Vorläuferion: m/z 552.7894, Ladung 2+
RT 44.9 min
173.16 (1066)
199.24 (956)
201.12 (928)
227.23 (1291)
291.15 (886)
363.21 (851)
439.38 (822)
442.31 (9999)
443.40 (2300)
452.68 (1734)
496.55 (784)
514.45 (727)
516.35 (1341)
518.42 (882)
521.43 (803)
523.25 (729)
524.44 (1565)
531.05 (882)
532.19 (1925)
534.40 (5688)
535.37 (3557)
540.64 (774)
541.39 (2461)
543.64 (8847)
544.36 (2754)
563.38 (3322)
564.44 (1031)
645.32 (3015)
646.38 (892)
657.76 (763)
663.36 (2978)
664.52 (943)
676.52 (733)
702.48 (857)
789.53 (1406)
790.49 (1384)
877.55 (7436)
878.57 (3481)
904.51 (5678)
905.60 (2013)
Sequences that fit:
#1 SIDSM(ox)IPIGR: probable
Mods: oxidation on M5 | Error: -0.2 ppm | Backbone bonds with an ion: 4 of 9 | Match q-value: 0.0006 | Protein: ATP synthase subunit alpha (atpA, Q180W8) | Observed mass: 1103.564 Da | Stretches of unproven order: S1-I2, M5-I6, P7-R10
Fragment ions:
442.31 y(4)+
543.64 precursor-H2O++
904.51 y(8)+
645.32 b(6)-H2O+
663.36 b(6)+
443.40 y(4)+ isotope
905.60 y(8)+ isotope
532.19 b(5)-H2O+
452.68 y(8)++
789.53 y(7)+
173.16 a(2)+
664.52 b(6)+ isotope
201.12 b(2)+
646.38 b(6)-H2O+ isotope
702.48 y(6)+

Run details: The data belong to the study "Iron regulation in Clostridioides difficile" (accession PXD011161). The sample was obtained from Clostridioides difficile 050-P50-2011. Experimental condition: material: cells (cytoplasmic proteome); genotype: wild type; treatment: low iron; dose: 0.2 µM iron; time: exponential growth phase; medium: Clostridium difficile minimal medium (CDMM). The digesting enzyme was trypsin. Mass spectrometer: LTQ Orbitrap Elite. Fragmentation method: CID. The fragment scans are low resolution (about ±0.5 m/z).